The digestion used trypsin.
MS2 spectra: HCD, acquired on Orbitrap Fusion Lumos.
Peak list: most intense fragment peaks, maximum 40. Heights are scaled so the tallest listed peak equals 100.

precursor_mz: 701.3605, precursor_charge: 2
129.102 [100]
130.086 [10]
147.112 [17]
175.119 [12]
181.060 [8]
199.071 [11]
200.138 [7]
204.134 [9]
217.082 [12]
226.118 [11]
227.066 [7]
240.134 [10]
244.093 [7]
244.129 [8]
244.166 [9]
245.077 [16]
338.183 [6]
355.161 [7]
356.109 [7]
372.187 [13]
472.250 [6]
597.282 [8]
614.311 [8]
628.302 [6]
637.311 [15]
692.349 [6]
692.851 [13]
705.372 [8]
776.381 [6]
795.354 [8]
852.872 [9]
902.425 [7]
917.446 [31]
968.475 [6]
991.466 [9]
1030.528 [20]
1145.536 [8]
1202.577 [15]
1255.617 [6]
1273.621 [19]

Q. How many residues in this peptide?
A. Length: 12 residues.

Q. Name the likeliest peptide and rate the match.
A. KAGDLPDRDTWK
Certainty: 0.99

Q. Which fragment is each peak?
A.
147.11 y(1) +K
705.37 y(5)
917.45 y(7) +PD
1030.53 y(8) +L
1202.58 y(10) +GD
1273.62 y(11) +A
637.31 y(11)++
200.14 b(2) +KA
372.19 b(4) +GD
968.48 b(9)
1255.62 b(11) +TW
628.30 b(11)++
129.10 y(1)-H2O
130.09 y(1)-NH3
240.13 b(3)-NH3
355.16 b(4)-NH3
692.35 precursor-H2O++
692.85 precursor-NH3++
199.07 internal-DT-H2O
217.08 internal-DT
244.09 internal-AGD